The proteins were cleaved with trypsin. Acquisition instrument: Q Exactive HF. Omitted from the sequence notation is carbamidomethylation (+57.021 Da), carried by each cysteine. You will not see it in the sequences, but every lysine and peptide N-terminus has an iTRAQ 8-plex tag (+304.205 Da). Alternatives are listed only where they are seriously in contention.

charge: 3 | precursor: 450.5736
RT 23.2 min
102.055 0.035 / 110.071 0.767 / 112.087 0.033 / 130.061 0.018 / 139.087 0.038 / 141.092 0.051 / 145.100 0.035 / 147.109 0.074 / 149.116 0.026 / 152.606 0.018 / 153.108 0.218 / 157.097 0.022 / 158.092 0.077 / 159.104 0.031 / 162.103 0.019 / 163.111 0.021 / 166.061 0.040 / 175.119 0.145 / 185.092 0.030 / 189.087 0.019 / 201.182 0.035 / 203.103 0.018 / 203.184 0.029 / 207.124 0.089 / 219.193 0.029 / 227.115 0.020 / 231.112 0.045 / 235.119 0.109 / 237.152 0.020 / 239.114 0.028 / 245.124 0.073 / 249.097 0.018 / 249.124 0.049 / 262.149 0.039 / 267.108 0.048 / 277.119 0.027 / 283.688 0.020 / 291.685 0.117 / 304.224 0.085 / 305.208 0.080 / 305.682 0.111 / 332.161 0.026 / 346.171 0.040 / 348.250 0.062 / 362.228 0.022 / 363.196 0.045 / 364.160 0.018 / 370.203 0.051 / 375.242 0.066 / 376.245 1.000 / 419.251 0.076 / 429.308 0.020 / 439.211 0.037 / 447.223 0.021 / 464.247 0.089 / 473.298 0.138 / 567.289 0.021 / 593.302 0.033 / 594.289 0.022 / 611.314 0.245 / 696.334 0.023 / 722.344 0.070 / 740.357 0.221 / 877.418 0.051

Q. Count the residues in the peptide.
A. 9 residues long.

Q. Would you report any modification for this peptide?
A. Negative.

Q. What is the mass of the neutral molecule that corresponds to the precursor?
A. 1348.699 Da [(m/z − 1.00728) × 3].

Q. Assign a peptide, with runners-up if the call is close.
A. {"APHEFTTSR": "secure, 99%"}

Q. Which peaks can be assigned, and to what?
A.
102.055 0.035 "imm. E" / 110.071 0.767 "imm. H" / 112.087 0.033 "imm. R-NH3" / 130.061 0.018 "n/a" / 139.087 0.038 "n/a" / 141.092 0.051 "n/a" / 145.100 0.035 "n/a" / 147.109 0.074 "n/a" / 149.116 0.026 "n/a" / 152.606 0.018 "n/a" / 153.108 0.218 "n/a" / 157.097 0.022 "n/a" / 158.092 0.077 "y1-NH3" / 159.104 0.031 "n/a" / 162.103 0.019 "n/a" / 163.111 0.021 "n/a" / 166.061 0.040 "n/a" / 175.119 0.145 "y1" / 185.092 0.030 "internal-TT-H2O" / 189.087 0.019 "internal-TS" / 201.182 0.035 "n/a" / 203.103 0.018 "internal-TT" / 203.184 0.029 "n/a" / 207.124 0.089 "internal-PH-CO" / 219.193 0.029 "n/a" / 227.115 0.020 "n/a" / 231.112 0.045 "internal-FT-H2O" / 235.119 0.109 "internal-PH" / 237.152 0.020 "n/a" / 239.114 0.028 "internal-HE-CO" / 245.124 0.073 "y2-NH3" / 249.097 0.018 "internal-HE-H2O" / 249.124 0.049 "internal-FT" / 262.149 0.039 "y2" / 267.108 0.048 "internal-HE" / 277.119 0.027 "internal-EF" / 283.688 0.020 "n/a" / 291.685 0.117 "n/a" / 304.224 0.085 "n/a" / 305.208 0.080 "n/a" / 305.682 0.111 "b3++" / 332.161 0.026 "n/a" / 346.171 0.040 "y3-NH3" / 348.250 0.062 "a1" / 362.228 0.022 "n/a" / 363.196 0.045 "y3" / 364.160 0.018 "internal-PHE" / 370.203 0.051 "b4++" / 375.242 0.066 "n/a" / 376.245 1.000 "b1" / 419.251 0.076 "n/a" / 429.308 0.020 "n/a" / 439.211 0.037 "y7++" / 447.223 0.021 "y4-NH3" / 464.247 0.089 "y4" / 473.298 0.138 "b2" / 567.289 0.021 "n/a" / 593.302 0.033 "y5-H2O" / 594.289 0.022 "y5-NH3" / 611.314 0.245 "y5" / 696.334 0.023 "n/a" / 722.344 0.070 "y6-H2O" / 740.357 0.221 "y6" / 877.418 0.051 "y7"

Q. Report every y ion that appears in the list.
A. y1, y2, y3, y4, y5, y6 and y7.

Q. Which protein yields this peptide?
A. ADP-dependent glucokinase (ADPGK, A0A452FNT7), residues 429 to 437 (not unique: other genes encoding it, 1).

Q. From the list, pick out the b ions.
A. b1, b2, b3 and b4.